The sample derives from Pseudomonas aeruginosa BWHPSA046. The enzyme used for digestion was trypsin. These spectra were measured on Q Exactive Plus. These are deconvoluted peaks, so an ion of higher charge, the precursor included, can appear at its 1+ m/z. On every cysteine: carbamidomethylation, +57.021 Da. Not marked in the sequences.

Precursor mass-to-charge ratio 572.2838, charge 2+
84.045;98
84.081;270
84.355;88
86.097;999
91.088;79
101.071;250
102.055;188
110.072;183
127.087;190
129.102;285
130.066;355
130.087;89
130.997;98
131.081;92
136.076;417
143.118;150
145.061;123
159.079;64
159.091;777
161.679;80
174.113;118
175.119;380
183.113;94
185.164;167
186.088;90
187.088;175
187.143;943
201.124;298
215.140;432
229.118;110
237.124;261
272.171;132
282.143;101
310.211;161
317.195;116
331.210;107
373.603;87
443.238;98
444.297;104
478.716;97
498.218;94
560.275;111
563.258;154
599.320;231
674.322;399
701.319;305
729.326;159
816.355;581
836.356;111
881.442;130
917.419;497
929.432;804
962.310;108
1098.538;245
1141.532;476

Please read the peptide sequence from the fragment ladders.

The precursor appears at m/z 572.2838 with charge 2+; its neutral mass is 1142.553 Da.

Here is the y series, read from the C-terminus and starting from water plus a proton (19.018):
y1 175.119: +156.101 = R
y2 272.171: +97.052 = P
y4 443.238: +171.067 = tentatively G + N, order unknown
y6 701.319: +258.081 = maybe E + E
y7 816.355: +115.036 = D
y8 929.432: +113.077 = L/I
From: last y ion; to: whole peptide (MH+); difference: 214.13 = tentatively L/I + T, order unknown

So far the sequence reads [gap 214.13]LD[gap 258.081][gap 171.067]PR, with masses in place of the unread parts. L is written for L/I.

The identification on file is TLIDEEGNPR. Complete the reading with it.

The gap of 214.13 is TL, calculated 214.132.
The gap of 258.081 is EE, calculated 258.085.
The gap of 171.067 is GN, calculated 171.064.
Total: 1142.557 Da calculated, 1142.553 Da from the precursor.

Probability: 99%
Assigned peaks: 86.10 -> imm(L/I); 187.14 -> a2; 929.43 -> y8; 816.36 -> y7; 215.14 -> b2; 175.12 -> y1; 701.32 -> y6; 102.06 -> imm(E); 310.21 -> b3-18; 272.17 -> y2; 443.24 -> y4; 84.05 -> imm(E-18)